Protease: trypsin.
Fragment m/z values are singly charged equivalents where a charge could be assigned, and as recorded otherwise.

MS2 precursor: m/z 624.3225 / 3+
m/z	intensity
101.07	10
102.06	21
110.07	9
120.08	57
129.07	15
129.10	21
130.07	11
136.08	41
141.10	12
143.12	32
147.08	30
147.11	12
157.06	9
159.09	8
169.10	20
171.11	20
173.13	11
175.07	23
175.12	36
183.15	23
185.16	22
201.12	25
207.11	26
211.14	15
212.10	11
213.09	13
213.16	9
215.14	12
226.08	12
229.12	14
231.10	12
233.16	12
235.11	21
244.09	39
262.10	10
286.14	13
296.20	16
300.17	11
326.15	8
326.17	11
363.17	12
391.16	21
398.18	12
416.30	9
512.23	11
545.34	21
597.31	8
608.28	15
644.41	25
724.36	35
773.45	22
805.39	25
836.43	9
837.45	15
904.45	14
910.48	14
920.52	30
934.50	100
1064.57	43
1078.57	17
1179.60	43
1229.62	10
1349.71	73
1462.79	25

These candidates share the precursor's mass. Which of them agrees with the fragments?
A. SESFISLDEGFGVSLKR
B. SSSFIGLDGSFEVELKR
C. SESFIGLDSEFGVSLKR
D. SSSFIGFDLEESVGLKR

SSSFIGLDGSFEVELKR, option B.

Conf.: very high, 99%
What each peak is:
102.06	imm. E
120.08	imm. F
147.08	a2+
157.06	b2-H2O+
175.07	b2+
175.12	y1+
244.09	b3-H2O+
262.10	b3+
286.14	GLD internal
391.16	b4-H2O+
416.30	y3+
545.34	y4+
644.41	y5+
773.45	y6+
920.52	y7+
1064.57	y9+
1179.60	y10+
1349.71	y12+
1462.79	y13+